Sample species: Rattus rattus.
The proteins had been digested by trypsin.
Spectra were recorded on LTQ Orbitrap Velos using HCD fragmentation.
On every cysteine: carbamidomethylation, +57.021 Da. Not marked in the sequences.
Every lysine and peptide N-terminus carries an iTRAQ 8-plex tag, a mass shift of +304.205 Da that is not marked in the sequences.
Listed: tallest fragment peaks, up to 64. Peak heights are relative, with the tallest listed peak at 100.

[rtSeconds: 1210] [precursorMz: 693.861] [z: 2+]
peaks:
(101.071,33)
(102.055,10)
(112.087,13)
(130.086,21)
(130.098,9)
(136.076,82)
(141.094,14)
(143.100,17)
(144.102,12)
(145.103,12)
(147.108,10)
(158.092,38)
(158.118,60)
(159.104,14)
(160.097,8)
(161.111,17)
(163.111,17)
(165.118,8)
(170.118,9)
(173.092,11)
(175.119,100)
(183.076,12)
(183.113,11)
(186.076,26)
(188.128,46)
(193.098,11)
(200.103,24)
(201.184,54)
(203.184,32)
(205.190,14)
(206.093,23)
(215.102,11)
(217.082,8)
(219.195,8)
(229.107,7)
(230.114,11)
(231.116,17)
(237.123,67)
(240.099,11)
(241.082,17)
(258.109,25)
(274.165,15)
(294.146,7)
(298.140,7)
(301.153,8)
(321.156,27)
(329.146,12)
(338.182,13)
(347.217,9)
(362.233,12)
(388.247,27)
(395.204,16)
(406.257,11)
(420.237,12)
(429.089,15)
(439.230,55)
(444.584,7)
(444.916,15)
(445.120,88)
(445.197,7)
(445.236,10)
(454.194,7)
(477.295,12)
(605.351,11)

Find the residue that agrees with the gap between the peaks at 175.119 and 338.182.
Measured gap 163.063 versus residue mass 163.063: a match to tyrosine (Y).

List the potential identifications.
TAQEVDTYR, 99%

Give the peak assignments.
101.071 [Imm-Q], 102.055 [Imm-E], 112.087 [Imm-R-NH3], 136.076 [Imm-Y], 158.092 [y1-NH3], 175.119 [y1], 321.156 [y2-NH3], 329.146 [internal AQE], 338.182 [y2], 406.257 [b1], 439.230 [y3], 445.197 [internal EVDT], 477.295 [b2], 605.351 [b3]

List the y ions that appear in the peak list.
y1, y2 and y3.

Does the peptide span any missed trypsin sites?
No site was missed.

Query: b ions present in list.
b1, b2 and b3.